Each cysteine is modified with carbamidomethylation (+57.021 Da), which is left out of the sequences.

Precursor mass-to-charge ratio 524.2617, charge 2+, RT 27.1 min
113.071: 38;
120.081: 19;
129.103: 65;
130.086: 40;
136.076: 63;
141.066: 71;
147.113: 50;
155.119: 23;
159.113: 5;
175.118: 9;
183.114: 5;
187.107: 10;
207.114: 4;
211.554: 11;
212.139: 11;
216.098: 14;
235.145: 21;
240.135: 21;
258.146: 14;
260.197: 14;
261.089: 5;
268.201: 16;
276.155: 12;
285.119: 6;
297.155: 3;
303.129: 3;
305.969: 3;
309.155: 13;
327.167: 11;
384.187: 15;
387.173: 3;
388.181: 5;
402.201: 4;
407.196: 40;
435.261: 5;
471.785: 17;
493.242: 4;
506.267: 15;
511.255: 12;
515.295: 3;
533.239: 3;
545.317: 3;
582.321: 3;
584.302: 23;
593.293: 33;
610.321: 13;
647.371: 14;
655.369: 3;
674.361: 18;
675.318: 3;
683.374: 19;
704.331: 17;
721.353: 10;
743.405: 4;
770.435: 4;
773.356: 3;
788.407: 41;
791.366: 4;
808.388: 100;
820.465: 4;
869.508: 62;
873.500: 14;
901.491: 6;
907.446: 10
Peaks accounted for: 113.071 a2, 129.103 y1-H2O, 130.086 y1-NH3, 141.066 b2, 147.113 y1, 159.113 int(VS-CO), 187.107 int(VS), 212.139 a3, 216.098 int(SQ), 240.135 b3, 258.146 y2-H2O, 261.089 int(ME), 276.155 y2, 285.119 int(SQS-H2O), 297.155 y5++, 303.129 int(SQS), 309.155 b4-H2O, 327.167 b4, 402.201 int(VSQS), 407.196 y3, 506.267 y4, 593.293 y5, 704.331 y6-NH3, 721.353 y6, 791.366 y7-NH3, 808.388 y7, 907.446 y8
Shortlist:
  [+26.0157]-GGVSQSVMEK | 85%
  other | 15%
Modified residues: an acetaldehyde adduct on the N-terminus; Precursor error: +2.1 ppm; Intensity explained: 56%; Bonds covered: 8 of 9; Source protein: (R)-2-hydroxy-4-methylpentanoate CoA-transferase (hadA, Q5U921); Position in protein: 149-158; Species: Clostridioides difficile

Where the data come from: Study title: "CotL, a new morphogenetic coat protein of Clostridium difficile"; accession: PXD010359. The origin of the sample is Clostridioides difficile 630. Sample details: strain: 630; material: spores; extract: total spore proteins, urea 8 M. Protease used: trypsin. MS instrument: Q Exactive HF | fragmentation: HCD.